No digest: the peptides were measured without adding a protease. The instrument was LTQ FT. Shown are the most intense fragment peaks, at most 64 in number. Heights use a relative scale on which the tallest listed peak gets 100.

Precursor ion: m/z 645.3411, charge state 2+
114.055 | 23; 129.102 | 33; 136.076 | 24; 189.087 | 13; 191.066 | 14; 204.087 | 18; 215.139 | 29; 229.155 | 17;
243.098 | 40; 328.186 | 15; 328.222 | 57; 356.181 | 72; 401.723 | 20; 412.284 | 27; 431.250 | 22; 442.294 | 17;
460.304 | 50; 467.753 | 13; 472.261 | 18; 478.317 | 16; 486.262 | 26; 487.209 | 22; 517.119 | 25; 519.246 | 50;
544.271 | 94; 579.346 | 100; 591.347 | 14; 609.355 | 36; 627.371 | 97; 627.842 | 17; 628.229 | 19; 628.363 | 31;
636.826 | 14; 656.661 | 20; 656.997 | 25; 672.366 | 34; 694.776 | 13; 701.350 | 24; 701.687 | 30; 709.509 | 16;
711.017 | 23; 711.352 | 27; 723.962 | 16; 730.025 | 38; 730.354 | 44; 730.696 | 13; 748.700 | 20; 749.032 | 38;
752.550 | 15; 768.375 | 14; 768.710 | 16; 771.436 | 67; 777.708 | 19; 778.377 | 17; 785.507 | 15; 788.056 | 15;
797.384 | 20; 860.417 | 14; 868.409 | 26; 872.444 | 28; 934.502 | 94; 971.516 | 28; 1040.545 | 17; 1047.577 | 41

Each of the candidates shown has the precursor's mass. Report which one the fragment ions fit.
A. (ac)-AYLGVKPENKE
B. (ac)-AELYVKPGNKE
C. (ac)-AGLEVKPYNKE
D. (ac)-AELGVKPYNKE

B. The b and y ions that match come to 3 for A, 10 for B, 1 for C and 6 for D.

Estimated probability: 0.99
Matched peaks: 544.27 -> y5, 672.37 -> y6 +K, 771.44 -> y7 +V, 934.50 -> y8 +Y, 467.75 -> y8++, 1047.58 -> y9 +L, 114.06 -> b1 +(ac)-A, 243.10 -> b2 +E, 356.18 -> b3 +L, 519.25 -> b4 +Y, 328.19 -> a3, 636.83 -> parent-NH3++, 136.08 -> imm Y